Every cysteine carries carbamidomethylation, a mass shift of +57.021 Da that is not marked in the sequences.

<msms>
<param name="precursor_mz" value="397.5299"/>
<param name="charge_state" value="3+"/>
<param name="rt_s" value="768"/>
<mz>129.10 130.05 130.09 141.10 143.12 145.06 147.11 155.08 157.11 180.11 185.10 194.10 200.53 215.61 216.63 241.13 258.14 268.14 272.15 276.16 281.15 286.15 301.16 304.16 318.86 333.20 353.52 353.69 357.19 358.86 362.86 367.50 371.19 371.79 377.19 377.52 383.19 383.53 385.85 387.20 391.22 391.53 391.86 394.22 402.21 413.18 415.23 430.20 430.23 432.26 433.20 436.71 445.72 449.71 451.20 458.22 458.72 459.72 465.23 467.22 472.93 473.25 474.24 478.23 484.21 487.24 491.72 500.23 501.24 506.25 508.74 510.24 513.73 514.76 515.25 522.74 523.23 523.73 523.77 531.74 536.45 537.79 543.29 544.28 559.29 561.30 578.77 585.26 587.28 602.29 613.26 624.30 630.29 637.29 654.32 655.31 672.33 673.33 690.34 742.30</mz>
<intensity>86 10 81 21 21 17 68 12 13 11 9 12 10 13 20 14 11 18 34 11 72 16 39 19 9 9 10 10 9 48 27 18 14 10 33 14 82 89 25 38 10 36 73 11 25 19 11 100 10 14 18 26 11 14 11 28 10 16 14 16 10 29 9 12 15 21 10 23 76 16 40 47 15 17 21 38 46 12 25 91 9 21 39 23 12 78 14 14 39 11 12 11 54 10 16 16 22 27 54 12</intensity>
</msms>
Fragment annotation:
147.11,y1
276.16,y2
432.26,y3
216.63,y3++
561.30,y4
281.15,y4++
690.34,y5
445.72,y7++
523.77,y8++
145.06,b1
301.16,b2
430.20,b3
215.61,b3++
501.24,b4
630.29,b5
458.22,b7++
522.74,b8++
129.10,y1-H2O
130.09,y1-NH3
258.14,y2-H2O
415.23,y3-NH3
543.29,y4-H2O
544.28,y4-NH3
272.15,y4-H2O++
672.33,y5-H2O
436.71,y7-H2O++
514.76,y8-H2O++
515.25,y8-NH3++
413.18,b3-NH3
484.21,b4-NH3
613.26,b5-NH3
742.30,b6-NH3
449.71,b7-NH3++
513.73,b8-H2O++
402.21,a3
473.25,a4
602.29,a5
391.53,precursor-H2O+++
391.86,precursor-NH3+++
268.14,internal RE-H2O
286.15,internal RE
Top hit: (carb)-TREAEEREK
Estimated probability: 0.90
Mods: carbamylation on the N-terminus; Molecular formula: C46H79N17O20; Monoisotopic mass: 1189.5687 Da; Bonds covered: 8 of 8; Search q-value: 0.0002; Protein match: FACT complex subunit (LOC113504542, A0A7E5WQQ8); Protein positions: 640-648; Order not fixed by the main ion series: none

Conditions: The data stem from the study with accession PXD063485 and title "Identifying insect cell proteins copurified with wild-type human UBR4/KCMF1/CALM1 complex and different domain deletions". The sample was sourced from Trichoplusia ni. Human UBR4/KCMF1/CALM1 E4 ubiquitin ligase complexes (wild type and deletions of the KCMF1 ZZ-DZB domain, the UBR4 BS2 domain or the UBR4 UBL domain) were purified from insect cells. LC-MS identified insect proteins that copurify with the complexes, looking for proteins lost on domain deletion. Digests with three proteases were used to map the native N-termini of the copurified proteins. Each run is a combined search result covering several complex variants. Conditions of this sample: strain: High Five cells; material: purified recombinant human UBR4/KCMF1/CALM1 complex with copurified insect proteins; extract: HisTrap affinity and size-exclusion purification. The digest was prepared with trypsin. Note that the data were acquired on Orbitrap Exploris 480 with HCD fragmentation.